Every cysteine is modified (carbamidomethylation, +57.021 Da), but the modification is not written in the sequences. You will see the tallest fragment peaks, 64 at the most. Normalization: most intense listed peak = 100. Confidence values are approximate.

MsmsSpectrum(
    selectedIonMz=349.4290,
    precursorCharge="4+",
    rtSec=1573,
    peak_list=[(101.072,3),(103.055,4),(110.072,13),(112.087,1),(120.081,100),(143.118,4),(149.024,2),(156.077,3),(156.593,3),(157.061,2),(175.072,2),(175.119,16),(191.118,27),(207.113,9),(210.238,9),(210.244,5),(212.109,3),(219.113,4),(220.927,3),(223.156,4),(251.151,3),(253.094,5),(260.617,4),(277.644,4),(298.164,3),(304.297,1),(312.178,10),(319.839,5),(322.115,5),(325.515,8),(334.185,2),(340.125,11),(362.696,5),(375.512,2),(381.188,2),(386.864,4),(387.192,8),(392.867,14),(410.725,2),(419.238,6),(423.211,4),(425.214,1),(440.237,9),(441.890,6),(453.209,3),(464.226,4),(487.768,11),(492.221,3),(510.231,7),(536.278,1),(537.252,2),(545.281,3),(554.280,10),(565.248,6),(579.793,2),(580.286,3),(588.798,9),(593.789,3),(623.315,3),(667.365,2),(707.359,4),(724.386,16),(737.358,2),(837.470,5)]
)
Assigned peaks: [(120.08, "imm(F)"), (191.12, "a2"), (724.39, "y6"), (175.12, "y1"), (392.87, "y10^3"), (110.07, "imm(H)"), (340.13, "internal SDH"), (487.77, "y8^2"), (554.28, "y4"), (312.18, "y2"), (588.80, "y10^2"), (440.24, "y3"), (325.52, "y8^3"), (419.24, "y7^2"), (441.89, "y11^3"), (837.47, "y7"), (322.12, "internal SDH-H2O"), (253.09, "internal DH"), (362.70, "y6^2"), (277.64, "y4^2"), (423.21, "y3-NH3"), (707.36, "y6-NH3"), (223.16, "internal HI-CO"), (219.11, "b2"), (251.15, "internal HI"), (453.21, "internal SDHI"), (212.11, "y3-NH3^2"), (580.29, "y10-NH3^2"), (545.28, "y9^2"), (101.07, "imm(Q)"), (156.59, "y2^2"), (537.25, "y4-NH3"), (579.79, "y10-H2O^2"), (334.19, "y5^2"), (410.73, "y7-NH3^2"), (667.37, "y5"), (536.28, "y9-H2O^2"), (112.09, "imm(R-NH3)")]
Call: AFSDHIGLNQHR
Assignment confidence: 0.99
Other candidates: n/a
Modified residues: none
Formula: C60H91N21O18
Monoisotopic mass: 1393.6851 Da
Error: +1.3 ppm
Matched intensity: 77%
Cleavages seen: 11 of 11

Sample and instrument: Organism: Homo sapiens. Proteolytic enzyme: trypsin. Which fragmentation method? HCD.